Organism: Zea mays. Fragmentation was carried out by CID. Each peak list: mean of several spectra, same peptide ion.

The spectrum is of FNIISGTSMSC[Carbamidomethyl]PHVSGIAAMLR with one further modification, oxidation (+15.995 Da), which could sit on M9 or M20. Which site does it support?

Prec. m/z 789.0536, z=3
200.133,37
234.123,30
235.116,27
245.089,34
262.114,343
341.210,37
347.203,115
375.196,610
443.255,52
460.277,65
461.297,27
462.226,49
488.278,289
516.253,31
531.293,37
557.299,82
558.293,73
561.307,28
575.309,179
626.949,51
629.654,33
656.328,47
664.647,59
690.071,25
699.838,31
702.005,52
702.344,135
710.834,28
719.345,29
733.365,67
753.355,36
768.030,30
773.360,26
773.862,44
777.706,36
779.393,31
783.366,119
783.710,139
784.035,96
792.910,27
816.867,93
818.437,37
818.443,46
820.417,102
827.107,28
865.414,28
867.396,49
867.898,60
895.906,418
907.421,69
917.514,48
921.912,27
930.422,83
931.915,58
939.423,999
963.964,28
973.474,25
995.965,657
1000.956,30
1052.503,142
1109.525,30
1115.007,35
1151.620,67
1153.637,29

The modification resides on M9; written in full, FNIISGTSM[Oxidation]SC[Carbamidomethyl]PHVSGIAAMLR. The signal assigned to y12++ at 656.328, y9+ at 917.514 and y11+ at 1151.620 is compatible with M9 and not with M20.

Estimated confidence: 0.99
Peak identities:
234.12 → a2+
235.12 → int(PH)
245.09 → b2-NH3+
262.11 → b2+
341.21 → int(NII)
347.20 → a3+
375.20 → b3+
460.28 → a4+
488.28 → b4+
557.30 → b5-H2O+
561.31 → y5+
575.31 → b5+
656.33 → y12++
699.84 → y13++
702.01 → y20+++
733.37 → b7+
773.36 → y14++
773.86 → y14++ isotope
783.37 → prec-NH3+++
783.71 → prec-NH3+++ isotope
784.04 → prec-NH3+++ 2nd isotope
816.87 → y15++
818.44 → y8+
820.42 → b8+
867.40 → y16++
867.90 → y16++ isotope
895.91 → y17++
907.42 → y18-CH4SO++
917.51 → y9+
930.42 → y18-H2O++
939.42 → y18++
963.96 → y19-CH4SO++
995.97 → y19++
1052.50 → y20++
1109.53 → y21++
1151.62 → y11+